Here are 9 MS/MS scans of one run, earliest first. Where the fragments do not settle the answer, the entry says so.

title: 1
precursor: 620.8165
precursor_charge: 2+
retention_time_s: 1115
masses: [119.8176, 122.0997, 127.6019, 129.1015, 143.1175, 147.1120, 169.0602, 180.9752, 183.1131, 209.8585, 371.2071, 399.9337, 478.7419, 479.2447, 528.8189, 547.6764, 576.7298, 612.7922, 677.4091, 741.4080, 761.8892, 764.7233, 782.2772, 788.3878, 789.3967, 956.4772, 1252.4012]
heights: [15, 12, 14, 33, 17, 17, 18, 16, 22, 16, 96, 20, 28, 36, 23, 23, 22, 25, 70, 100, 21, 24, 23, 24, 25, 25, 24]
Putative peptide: no reliable match

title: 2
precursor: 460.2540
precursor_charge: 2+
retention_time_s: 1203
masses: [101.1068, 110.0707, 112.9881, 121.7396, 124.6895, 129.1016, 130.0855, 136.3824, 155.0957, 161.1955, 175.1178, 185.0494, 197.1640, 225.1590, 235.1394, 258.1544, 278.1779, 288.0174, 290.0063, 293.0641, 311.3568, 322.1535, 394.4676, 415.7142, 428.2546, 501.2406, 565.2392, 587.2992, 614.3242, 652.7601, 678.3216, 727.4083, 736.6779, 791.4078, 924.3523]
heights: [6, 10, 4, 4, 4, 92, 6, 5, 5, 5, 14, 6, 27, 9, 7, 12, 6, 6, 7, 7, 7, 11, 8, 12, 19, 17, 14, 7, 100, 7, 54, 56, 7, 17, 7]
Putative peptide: KIVDSMAR
How sure: 0.80
Peak identities:
y1	175.1178
y6	678.3216
y7	791.4078
b2-NH3	225.1590
a1	101.1068

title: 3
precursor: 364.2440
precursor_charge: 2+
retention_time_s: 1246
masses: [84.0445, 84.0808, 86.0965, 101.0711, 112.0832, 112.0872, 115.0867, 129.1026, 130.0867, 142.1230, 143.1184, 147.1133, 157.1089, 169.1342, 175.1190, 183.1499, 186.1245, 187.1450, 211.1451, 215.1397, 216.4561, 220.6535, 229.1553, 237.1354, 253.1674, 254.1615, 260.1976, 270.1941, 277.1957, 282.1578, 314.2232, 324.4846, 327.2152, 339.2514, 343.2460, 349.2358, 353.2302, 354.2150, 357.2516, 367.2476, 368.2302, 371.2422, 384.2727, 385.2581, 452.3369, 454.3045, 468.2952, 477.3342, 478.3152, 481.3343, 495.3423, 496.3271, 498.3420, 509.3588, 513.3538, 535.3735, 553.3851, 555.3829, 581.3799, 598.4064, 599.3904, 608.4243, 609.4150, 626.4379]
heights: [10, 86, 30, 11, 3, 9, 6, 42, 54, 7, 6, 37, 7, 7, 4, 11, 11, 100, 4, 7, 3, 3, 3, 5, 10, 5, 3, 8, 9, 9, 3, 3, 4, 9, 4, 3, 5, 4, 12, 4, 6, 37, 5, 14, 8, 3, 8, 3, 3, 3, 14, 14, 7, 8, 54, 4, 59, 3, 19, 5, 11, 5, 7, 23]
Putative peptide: no peptide assigned

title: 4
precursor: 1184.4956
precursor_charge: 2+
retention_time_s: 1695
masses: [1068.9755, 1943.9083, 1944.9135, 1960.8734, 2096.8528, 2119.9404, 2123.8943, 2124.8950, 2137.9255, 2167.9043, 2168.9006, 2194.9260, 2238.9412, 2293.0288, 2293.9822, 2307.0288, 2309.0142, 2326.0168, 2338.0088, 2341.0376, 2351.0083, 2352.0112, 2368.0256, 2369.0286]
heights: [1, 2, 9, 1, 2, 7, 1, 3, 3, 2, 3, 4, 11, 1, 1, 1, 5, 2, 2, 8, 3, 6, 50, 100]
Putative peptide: no peptide assigned

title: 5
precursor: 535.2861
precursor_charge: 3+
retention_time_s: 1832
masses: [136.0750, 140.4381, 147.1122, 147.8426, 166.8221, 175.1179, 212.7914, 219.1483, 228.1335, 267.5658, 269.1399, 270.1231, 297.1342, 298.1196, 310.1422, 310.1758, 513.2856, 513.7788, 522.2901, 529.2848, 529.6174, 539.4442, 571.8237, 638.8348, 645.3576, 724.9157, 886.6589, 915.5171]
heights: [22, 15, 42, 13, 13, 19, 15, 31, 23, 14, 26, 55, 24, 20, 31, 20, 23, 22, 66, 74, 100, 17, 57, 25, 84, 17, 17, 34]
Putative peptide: QWFVQAIRHQYK
How sure: 0.98
Stretches of unproven order: Q1-W2, A6-Q10
Peak identities:
y1	147.1122
y2	310.1758
y7	915.5171
y8 2+	522.2901
y9 2+	571.8237
y10 2+	645.3576
y8-NH3 2+	513.7788
b2-H2O	297.1342
b2-NH3	298.1196
b10-H2O 2+	638.8348
prec-H2O 3+	529.2848
internal VQ	228.1335
Imm-Y	136.0750
prec-H2O 3+ iso1	529.6174

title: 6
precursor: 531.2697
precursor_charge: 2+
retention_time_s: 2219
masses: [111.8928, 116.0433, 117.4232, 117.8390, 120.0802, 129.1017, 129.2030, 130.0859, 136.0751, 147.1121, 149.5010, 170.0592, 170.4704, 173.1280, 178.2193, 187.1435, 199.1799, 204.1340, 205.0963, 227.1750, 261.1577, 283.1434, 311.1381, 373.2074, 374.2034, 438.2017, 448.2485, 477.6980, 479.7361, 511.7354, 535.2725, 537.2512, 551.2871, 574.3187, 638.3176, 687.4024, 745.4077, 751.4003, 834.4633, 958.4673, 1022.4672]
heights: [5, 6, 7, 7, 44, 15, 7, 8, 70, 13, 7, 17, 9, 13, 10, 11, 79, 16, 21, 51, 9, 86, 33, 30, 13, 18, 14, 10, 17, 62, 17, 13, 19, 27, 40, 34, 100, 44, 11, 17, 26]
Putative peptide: not identified

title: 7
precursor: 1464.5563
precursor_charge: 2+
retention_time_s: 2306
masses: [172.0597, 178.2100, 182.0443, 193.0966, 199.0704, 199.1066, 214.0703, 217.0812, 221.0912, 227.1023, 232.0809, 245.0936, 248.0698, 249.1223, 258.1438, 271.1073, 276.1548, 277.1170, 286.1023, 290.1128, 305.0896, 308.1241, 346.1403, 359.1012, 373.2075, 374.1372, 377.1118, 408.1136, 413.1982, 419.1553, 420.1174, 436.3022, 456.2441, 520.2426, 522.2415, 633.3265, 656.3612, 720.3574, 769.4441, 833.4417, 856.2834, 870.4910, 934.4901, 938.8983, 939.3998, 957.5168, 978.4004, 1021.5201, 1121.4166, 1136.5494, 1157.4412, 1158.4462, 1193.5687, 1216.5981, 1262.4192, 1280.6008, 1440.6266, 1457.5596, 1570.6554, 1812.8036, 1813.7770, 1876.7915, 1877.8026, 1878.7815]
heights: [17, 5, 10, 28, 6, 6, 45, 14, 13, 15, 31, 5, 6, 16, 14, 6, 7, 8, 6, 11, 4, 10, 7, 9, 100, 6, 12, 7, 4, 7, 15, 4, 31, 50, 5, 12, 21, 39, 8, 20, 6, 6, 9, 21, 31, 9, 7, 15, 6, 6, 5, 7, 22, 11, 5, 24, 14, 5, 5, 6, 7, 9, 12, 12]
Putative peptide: no reliable match

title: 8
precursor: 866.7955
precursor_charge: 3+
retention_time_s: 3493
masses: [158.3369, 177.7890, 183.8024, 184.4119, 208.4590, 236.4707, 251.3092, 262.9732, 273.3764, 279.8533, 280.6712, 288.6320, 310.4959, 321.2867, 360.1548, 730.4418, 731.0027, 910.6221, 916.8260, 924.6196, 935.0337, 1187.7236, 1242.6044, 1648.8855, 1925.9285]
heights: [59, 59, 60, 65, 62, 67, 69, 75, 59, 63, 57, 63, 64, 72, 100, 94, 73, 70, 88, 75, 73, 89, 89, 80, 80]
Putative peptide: no reliable match

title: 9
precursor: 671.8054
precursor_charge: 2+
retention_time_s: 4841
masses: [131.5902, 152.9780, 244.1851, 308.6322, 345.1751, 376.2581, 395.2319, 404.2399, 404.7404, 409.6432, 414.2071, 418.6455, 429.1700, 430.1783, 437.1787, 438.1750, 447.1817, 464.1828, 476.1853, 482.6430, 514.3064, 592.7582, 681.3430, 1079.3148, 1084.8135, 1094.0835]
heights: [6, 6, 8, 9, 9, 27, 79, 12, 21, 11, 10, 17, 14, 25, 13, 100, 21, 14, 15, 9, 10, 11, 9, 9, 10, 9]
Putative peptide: not identified

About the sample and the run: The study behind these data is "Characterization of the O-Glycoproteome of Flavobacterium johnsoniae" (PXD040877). Origin (species): Flavobacterium johnsoniae UW101. Sample conditions: strain: UW101; extract: SDS-PAGE gel bands, trypsin digest. The peptides result from digestion with trypsin. Acquisition was done on Orbitrap Fusion Lumos.